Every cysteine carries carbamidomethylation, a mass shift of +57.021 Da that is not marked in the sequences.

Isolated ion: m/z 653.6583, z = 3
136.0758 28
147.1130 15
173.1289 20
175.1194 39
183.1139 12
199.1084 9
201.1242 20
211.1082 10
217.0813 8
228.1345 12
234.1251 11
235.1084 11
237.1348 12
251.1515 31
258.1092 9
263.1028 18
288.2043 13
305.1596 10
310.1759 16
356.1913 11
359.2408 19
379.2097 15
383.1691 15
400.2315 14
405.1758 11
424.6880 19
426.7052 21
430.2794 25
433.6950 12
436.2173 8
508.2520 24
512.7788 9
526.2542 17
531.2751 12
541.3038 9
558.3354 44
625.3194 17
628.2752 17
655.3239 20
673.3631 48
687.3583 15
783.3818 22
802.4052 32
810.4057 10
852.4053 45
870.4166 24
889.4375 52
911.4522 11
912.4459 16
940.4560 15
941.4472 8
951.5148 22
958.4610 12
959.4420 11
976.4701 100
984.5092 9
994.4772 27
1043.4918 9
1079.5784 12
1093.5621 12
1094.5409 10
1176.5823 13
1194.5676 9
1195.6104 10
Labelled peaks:
  976.4701 y(9)
  889.4375 y(8)
  673.3631 y(6)
  852.4053 b(7)-H2O
  558.3354 y(5)
  175.1194 y(1)
  802.4052 y(7)
  251.1515 b(2)
  430.2794 y(4)
  870.4166 b(7)
  508.2520 b(4)
  783.3818 b(6)
  426.7052 b(7)-H2O^2
  173.1289 int(SL-CO)
  201.1242 int(SL)
  655.3239 b(5)
  359.2408 y(3)
  379.2097 b(3)
  288.2043 y(2)
  1176.5823 y(11)
  958.4610 y(9)-H2O
  183.1139 int(SL-H2O)
  405.1758 int(QEF)
  959.4420 y(9)-NH3
  258.1092 int(QE)
  541.3038 y(5)-NH3
  217.0813 int(SE)
  436.2173 y(8)-H2O^2
Sequence: LHQEFQSLSSEDQAALR, secure
Theoretical neutral mass: 1957.9494 Da | Precursor error: +1.9 ppm | Bonds covered: 15 of 16 | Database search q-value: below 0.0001 | Measured neutral mass: 1957.953 Da

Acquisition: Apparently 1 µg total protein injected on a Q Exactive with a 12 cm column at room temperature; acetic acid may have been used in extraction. The protease here was trypsin. Fragmented using HCD.